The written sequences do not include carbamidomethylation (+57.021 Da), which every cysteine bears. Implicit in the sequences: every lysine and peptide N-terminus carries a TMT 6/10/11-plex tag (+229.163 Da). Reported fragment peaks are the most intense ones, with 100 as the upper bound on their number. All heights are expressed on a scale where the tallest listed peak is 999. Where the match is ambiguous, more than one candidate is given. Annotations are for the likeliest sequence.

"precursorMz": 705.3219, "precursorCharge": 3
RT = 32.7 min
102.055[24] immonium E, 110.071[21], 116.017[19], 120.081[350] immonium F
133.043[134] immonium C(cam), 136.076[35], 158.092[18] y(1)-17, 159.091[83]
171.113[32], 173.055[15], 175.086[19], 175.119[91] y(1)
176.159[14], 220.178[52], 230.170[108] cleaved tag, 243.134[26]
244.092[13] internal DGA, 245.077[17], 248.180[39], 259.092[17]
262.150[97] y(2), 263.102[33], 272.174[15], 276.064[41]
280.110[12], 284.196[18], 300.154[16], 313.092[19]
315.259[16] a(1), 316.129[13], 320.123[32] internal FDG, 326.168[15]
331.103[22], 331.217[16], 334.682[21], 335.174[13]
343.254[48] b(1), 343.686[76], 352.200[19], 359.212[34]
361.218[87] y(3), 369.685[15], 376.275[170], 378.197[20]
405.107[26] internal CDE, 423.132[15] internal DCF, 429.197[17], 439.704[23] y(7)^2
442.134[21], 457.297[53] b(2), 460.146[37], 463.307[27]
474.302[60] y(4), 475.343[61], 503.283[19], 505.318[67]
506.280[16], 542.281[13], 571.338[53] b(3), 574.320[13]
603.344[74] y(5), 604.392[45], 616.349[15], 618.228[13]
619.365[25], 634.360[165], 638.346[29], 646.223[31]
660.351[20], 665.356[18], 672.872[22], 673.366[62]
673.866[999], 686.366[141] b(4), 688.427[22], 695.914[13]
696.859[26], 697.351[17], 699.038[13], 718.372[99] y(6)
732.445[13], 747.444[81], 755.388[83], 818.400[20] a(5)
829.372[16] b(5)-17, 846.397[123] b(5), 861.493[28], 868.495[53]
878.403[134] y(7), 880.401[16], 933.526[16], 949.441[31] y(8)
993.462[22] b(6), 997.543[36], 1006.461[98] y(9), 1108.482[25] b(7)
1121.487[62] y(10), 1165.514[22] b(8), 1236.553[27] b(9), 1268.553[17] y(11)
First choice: LNNDCFDGACDEIVSR, 0.99
Modified residues: only the fixed ones
Elemental formula: C83[13C]4H137N24[15N]O32S2
Monoisotopic mass: 2112.9407 Da
Error: +1.5 ppm
Matched intensity: 41%
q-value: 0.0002
Observed mass: 2112.944 Da
Order not shown by the fragments: none

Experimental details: Source organism: Oceanidesulfovibrio marinus. Experimental condition: run type: fraction series; strain: CS1; material: cells. Digestion enzyme: trypsin. The instrument in this experiment was Q Exactive Plus; ions were fragmented by HCD.